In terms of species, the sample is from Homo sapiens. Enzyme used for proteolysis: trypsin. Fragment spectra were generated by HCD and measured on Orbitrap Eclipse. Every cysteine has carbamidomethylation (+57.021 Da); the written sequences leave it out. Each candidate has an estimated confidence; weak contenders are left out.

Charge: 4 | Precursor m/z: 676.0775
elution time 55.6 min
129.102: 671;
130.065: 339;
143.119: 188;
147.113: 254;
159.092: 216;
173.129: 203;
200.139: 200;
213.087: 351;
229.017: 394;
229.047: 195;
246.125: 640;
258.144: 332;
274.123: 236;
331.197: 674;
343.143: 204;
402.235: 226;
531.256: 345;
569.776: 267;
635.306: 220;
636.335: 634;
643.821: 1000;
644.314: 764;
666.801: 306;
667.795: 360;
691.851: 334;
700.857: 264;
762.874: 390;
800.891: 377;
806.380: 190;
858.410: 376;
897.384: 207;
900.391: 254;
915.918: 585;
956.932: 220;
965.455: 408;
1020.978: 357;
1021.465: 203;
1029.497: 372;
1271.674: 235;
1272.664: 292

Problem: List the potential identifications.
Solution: CLSIGIQVDDAEEPDKTGENKAPSK (99%)

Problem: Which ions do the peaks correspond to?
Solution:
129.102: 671 [y1-H2O+];
130.065: 339 [unknown];
143.119: 188 [unknown];
147.113: 254 [y1+];
159.092: 216 [unknown];
173.129: 203 [unknown];
200.139: 200 [int KA];
213.087: 351 [int PD];
229.017: 394 [unknown];
229.047: 195 [unknown];
246.125: 640 [a2+];
258.144: 332 [int SIG];
274.123: 236 [b2+];
331.197: 674 [y3+];
343.143: 204 [b3-H2O+];
402.235: 226 [y4+];
531.256: 345 [b5+];
569.776: 267 [unknown];
635.306: 220 [unknown];
636.335: 634 [y12++];
643.821: 1000 [unknown];
644.314: 764 [unknown];
666.801: 306 [unknown];
667.795: 360 [unknown];
691.851: 334 [y13-H2O++];
700.857: 264 [y13++];
762.874: 390 [unknown];
800.891: 377 [y15++];
806.380: 190 [unknown];
858.410: 376 [y16++];
897.384: 207 [unknown];
900.391: 254 [unknown];
915.918: 585 [y17++];
956.932: 220 [y18-NH3++];
965.455: 408 [y18++];
1020.978: 357 [y19-NH3++];
1021.465: 203 [unknown];
1029.497: 372 [y19++];
1271.674: 235 [y12+];
1272.664: 292 [unknown]

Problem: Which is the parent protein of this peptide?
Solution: Disks large-associated protein 1 (DLGAP1, O14490), residues 649 to 673.

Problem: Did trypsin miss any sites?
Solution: No cut occurred after K16 and K21, so the count is 2.